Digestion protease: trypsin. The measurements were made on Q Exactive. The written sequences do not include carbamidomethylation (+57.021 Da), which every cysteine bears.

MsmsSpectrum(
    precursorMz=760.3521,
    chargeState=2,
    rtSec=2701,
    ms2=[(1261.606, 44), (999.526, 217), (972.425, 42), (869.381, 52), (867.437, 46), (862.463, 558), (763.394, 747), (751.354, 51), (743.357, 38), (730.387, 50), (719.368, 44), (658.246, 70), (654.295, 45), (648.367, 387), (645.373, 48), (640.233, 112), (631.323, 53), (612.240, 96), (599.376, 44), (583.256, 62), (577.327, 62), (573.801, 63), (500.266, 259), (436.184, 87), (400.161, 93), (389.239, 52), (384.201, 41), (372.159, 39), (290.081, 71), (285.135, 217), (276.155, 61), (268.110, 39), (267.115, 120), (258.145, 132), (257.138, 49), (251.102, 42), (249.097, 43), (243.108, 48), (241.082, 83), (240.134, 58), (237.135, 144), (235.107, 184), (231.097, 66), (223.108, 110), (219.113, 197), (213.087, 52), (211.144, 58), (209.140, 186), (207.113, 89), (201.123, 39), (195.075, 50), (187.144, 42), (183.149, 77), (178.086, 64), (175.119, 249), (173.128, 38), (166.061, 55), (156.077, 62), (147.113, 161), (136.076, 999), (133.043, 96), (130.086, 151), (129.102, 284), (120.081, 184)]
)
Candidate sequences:
  EEDFHVDATTTVR - confident, 99%
Modifications: none
Elemental formula: C64H98N18O25
Precursor error: -3.6 ppm
Bond coverage: 8 of 12
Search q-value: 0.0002
Precursor neutral mass: 1518.690 Da
Stretches of unproven order: T9-V12
Interpreted peaks:
y1+	175.119
y5+	577.327
y6+	648.367
y7+	763.394
y8+	862.463
y9+	999.526
y9++	500.266
y10++	573.801
y11+	1261.606
y11++	631.323
b5+	658.246
b2-H2O+	241.082
b5-H2O+	640.233
a2+	231.097
p-H2O++	751.354
int FHV	384.201
int DFH	400.161
immonium F	120.081